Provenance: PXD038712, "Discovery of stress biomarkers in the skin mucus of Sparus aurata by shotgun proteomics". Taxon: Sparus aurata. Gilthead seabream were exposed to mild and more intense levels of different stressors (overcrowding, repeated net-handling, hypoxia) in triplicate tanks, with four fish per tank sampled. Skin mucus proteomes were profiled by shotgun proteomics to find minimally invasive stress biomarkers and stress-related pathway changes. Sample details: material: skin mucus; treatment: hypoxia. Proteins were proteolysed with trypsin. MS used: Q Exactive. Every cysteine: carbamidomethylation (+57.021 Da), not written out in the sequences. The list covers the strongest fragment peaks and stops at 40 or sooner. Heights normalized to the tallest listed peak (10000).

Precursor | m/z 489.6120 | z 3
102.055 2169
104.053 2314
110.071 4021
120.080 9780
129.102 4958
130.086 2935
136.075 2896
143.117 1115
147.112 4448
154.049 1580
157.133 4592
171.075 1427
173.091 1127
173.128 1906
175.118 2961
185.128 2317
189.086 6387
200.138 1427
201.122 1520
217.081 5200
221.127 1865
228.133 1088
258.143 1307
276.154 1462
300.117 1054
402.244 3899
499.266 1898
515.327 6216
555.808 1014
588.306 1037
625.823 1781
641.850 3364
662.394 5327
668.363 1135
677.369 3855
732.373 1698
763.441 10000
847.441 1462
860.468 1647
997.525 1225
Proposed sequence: LATALHKLDEVEK
Estimated probability: 99%
Alternative assignments: none found
Chemical formula: C65H111N17O21; Matched intensity: 38%; Backbone bonds with an ion: 8 of 12; Protein match: Tropomyosin alpha-3 chain-like (LOC115581997, A0A671UX99); Organism: Sparus aurata; Order not shown by the fragments: T3-A4, L8-V11
Labelled peaks: {"E immonium": 102.06, "H immonium": 110.07, "y1-18": 129.10, "y1-17": 130.09, "y1": 147.11, "a2": 157.13, "b2": 185.13, "y2-18": 258.14, "y2": 276.15, "y8^2": 499.27, "y9^2": 555.81, "y11^2": 641.85, "y12-18^2": 668.36, "y12^2": 677.37, "y6": 732.37, "y7": 860.47, "y8": 997.53}